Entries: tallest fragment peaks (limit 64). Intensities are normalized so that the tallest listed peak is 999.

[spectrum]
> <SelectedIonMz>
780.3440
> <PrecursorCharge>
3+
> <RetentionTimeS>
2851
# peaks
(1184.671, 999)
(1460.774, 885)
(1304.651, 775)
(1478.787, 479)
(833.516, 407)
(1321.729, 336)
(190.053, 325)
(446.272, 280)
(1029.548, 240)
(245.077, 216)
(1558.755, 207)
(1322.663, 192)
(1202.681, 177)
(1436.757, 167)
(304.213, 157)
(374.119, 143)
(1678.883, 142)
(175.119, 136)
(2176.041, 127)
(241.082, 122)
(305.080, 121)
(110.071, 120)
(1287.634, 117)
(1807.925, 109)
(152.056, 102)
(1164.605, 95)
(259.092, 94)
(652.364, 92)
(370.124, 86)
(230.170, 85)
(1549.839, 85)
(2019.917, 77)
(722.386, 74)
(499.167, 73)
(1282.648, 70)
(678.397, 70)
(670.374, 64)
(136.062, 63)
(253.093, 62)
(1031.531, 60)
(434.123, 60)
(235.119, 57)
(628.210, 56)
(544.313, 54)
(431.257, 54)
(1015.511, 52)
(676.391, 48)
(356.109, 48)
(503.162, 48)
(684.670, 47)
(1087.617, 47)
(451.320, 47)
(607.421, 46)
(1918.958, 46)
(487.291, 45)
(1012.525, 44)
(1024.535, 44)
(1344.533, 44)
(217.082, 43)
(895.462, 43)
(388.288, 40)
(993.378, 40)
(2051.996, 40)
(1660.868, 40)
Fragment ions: 110.071 = Imm-H, 175.119 = y1, 190.053 = b1, 241.082 = b2-CH4SO, 304.213 = y2++, 305.080 = b2, 356.109 = int DEE-H2O, 370.124 = b3-CH4SO, 374.119 = int DEE, 434.123 = b3, 487.291 = y6-H3PO4++, 499.167 = b4-CH4SO, 503.162 = int DEEE, 544.313 = y7-H3PO4++, 607.421 = y2, 628.210 = b5-CH4SO, 833.516 = y4, 993.378 = b8-CH4SO, 1087.617 = y7-H3PO4, 1184.671 = y8-H3PO4, 1282.648 = y8, 1321.729 = y9-H3PO4, 1436.757 = y10-H3PO4, 1549.839 = y11-H3PO4, 1678.883 = y12-H3PO4, 1807.925 = y13-H3PO4, 2051.996 = y15-H3PO4
Best hit: [Acetyl]-M[Oxidation]DEEELDHPNAS[Phospho]PEK[TMTpro]R
Est. probability: 99%
Next best: none
Matched intensity: 44% | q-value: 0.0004 | Measured neutral mass: 2338.010 Da

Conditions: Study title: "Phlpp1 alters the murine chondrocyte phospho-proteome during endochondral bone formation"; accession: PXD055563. Derived from Mus musculus. The sample: material: chondrocytes; extract: phosphopeptide enriched (Fe-NTA); fraction: 07. Protease for the digest: trypsin. The mass spectrometer used for acquisition was Orbitrap Fusion Lumos.